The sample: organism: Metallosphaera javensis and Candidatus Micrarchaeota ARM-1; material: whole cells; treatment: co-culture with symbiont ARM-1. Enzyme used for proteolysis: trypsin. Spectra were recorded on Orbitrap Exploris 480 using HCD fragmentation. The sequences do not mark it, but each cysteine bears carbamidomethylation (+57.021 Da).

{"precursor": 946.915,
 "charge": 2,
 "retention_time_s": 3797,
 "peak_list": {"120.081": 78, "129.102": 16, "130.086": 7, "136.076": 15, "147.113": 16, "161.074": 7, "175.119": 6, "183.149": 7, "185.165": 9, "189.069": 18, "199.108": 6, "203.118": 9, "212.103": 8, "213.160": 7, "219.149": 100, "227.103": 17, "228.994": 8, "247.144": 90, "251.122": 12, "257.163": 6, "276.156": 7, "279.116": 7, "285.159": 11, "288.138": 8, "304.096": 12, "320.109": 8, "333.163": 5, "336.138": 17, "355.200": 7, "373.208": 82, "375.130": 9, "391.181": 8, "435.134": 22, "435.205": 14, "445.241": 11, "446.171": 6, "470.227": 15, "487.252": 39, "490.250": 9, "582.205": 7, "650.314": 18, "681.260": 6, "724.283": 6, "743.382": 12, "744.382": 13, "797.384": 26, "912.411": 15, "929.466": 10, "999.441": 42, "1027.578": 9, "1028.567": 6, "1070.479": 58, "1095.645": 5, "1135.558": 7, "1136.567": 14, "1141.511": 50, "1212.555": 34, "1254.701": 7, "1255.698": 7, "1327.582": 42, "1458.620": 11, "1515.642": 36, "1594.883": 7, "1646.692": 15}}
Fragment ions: 219.149 -> a2; 247.144 -> b2; 373.208 -> y3; 120.081 -> F immonium; 1070.479 -> y9; 1141.511 -> y10; 1327.582 -> y12; 999.441 -> y8; 487.252 -> y4; 1515.642 -> y14; 1212.555 -> y11; 797.384 -> y6; 435.134 -> internal MGMD; 650.314 -> y5; 189.069 -> internal MG; 227.103 -> internal PE; 336.138 -> internal FMG; 147.113 -> y1; 129.102 -> y1-H2O; 136.076 -> Y immonium; 912.411 -> y7; 1646.692 -> y15; 470.227 -> y4-NH3; 435.205 -> b4; 304.096 -> internal GMD; 251.122 -> internal FM-CO; 1458.620 -> y13; 375.130 -> internal GMDA; 320.109 -> internal MGM; 212.103 -> internal NP; 161.074 -> internal MG-CO; 355.200 -> y3-H2O; 279.116 -> internal FM; 276.156 -> y2; 130.086 -> y1-NH3; 199.108 -> internal PE-CO
Rank 1: VFMGMDAAASDFYNPEK (very high)
Modifications: none; Molecular formula: C84H121N19O27S2; Monoisotopic mass: 1891.8121 Da; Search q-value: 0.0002; Residues the ladder does not order: V1-F2